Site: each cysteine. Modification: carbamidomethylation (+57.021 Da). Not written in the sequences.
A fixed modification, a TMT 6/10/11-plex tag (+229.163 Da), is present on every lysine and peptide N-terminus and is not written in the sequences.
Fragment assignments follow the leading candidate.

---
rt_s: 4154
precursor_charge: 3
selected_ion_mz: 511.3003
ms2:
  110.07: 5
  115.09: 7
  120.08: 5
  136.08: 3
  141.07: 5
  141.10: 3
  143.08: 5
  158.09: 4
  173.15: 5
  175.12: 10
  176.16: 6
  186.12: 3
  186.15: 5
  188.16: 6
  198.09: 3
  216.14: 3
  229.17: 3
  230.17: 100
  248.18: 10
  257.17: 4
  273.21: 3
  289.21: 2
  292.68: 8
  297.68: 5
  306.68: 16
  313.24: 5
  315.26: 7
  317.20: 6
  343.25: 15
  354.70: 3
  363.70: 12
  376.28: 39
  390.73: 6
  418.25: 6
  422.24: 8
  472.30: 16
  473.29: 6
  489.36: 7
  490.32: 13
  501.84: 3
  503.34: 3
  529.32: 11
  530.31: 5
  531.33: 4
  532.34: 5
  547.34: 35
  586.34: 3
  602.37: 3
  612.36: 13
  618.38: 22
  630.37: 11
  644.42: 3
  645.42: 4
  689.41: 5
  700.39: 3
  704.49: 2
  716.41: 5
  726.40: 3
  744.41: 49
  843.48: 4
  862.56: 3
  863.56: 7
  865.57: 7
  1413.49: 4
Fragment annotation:
tag ion: 230.17
b5: 744.41
y1: 376.28
y3: 547.34
y4: 618.38
b2: 472.30
b1: 343.25
y2: 490.32
b4-H2O: 612.36
b3: 529.32
b4: 630.37
a1: 315.26
int(AA-CO): 115.09
y2-NH3: 473.29
a5: 716.41
int(AA): 143.08
y5: 689.41
y3-NH3: 530.31
b6: 843.48
a4: 602.37
b5-H2O: 726.40
First choice: LEGTNVAAGNK
Certainty: almost certain
PTMs: only the fixed ones
Monoisotopic mass: 1530.8772 Da
Error: +1.3 ppm
Matched intensity: 63%
Cleavages seen: 10 of 10
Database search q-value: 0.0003
Measured neutral mass: 1530.879 Da
Order not fixed by the main ion series: none

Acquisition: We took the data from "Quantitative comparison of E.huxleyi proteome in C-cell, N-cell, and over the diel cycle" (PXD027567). Species sampled: Emiliania huxleyi. Cleaved with trypsin. Acquisition: HCD on Q Exactive HF.